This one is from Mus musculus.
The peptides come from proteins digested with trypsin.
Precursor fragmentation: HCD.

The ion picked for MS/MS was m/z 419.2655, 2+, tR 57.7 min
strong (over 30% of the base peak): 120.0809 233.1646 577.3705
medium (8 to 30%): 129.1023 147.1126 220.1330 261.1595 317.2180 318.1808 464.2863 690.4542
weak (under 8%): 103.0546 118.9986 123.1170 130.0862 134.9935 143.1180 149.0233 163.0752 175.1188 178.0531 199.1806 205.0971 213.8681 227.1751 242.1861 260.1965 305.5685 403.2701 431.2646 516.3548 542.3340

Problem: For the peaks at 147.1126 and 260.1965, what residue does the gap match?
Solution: Here the gap is 113.0839, a match for leucine or isoleucine (L/I) with its residue mass of 113.0841.

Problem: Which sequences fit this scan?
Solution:
#1 FLLFGLK - confident

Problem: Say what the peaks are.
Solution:
| m/z | ion |
|---|---|
| 120.0809 | imm F |
| 129.1023 | y1-18 |
| 130.0862 | y1-17 |
| 147.1126 | y1 |
| 199.1806 | internal LL-28 |
| 205.0971 | internal FG |
| 227.1751 | internal LL |
| 233.1646 | a2 |
| 242.1861 | y2-18 |
| 260.1965 | y2 |
| 261.1595 | b2 |
| 317.2180 | y3 |
| 318.1808 | internal LFG |
| 431.2646 | internal LLFG |
| 464.2863 | y4 |
| 577.3705 | y5 |
| 690.4542 | y6 |

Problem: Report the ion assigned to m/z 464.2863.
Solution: The signal at m/z 464.2863 is annotated y4: the last 4 residues (FGLK), charge 1+.